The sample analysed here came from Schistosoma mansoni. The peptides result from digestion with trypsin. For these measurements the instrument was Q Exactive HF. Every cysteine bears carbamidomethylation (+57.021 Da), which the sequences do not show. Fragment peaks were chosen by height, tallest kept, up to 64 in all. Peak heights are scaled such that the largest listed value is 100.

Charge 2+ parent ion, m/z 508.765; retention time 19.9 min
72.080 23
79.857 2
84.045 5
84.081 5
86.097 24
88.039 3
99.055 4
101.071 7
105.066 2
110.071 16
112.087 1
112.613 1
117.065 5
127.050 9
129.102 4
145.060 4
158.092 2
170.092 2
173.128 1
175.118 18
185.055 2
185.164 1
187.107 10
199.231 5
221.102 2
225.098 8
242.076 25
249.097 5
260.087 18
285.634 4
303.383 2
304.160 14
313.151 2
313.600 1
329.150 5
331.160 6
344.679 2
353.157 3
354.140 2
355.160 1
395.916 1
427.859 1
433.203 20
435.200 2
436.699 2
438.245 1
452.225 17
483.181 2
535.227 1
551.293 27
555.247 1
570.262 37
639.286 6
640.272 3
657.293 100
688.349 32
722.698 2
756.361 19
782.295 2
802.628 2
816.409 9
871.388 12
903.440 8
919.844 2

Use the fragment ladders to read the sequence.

The precursor sits at m/z 508.765 with charge 2+, so the neutral mass is 1015.515 Da.

For the y series, read from the C-terminus and start from water plus a proton (19.018):
y1 175.118: +156.100 = R
y3 452.225: +277.107 = a gap, perhaps N + Y
y4 551.293: +99.068 = V
y5 688.349: +137.056 = H
y6 816.409: +128.060 = Q
y7 903.440: +87.031 = S
What is left from the last y ion to MH+: 113.08 = L/I

Combined: LSQHV<gap 277.107>R. These steps give only the mass of each gap. Read L as L or I.

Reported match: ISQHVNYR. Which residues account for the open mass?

NY accounts for the 277.107 gap (calc. 277.106).
Total: 1015.520 Da calculated, 1015.515 Da from the precursor.

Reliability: 99%
Annotated peaks:
175.12 → y1
452.23 → y3
551.29 → y4
688.35 → y5
344.68 → y5++
816.41 → y6
903.44 → y7
158.09 → y1-NH3
435.20 → y3-NH3
173.13 → a2
353.16 → int SQH
72.08 → imm. V
84.05 → imm. Q-NH3
86.10 → imm. L/I
101.07 → imm. Q
110.07 → imm. H
112.09 → imm. R-NH3